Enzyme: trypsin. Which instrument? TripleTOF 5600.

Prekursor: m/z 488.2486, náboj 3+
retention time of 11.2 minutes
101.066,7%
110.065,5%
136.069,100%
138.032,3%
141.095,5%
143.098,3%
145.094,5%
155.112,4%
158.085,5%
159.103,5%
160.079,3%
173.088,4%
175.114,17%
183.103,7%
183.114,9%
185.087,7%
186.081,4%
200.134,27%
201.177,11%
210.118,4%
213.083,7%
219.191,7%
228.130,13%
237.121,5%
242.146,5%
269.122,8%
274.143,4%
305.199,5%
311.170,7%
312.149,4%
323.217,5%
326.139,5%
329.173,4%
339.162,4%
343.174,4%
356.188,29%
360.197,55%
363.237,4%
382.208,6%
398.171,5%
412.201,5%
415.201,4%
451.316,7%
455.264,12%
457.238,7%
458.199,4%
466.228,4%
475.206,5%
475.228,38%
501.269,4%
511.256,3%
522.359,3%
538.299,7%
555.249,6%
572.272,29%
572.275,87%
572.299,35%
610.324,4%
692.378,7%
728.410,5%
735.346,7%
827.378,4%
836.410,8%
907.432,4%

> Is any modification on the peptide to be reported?
No, nothing to report.

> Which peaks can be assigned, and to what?
m/z 360.197: y3+
m/z 475.228: y4+
m/z 572.275: y5+
m/z 735.346: y6+
m/z 907.432: y8+
m/z 228.130: b2+
m/z 356.188: b3+
m/z 455.264: b4+
m/z 343.174: y3-NH3+
m/z 458.199: y4-NH3+
m/z 555.249: y5-NH3+
m/z 339.162: b3-NH3+
m/z 538.299: b5-H2O+
m/z 610.324: b6-NH3+

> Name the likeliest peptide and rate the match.
NLQVTATYPDGQR - 0.99

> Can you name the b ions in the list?
b2, b3 and b4.

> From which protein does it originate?
Legume lectin domain-containing protein (Ahy_A09g041438, A0A445BCR7), residues 211 to 223; it is shared, with other genes numbering 1.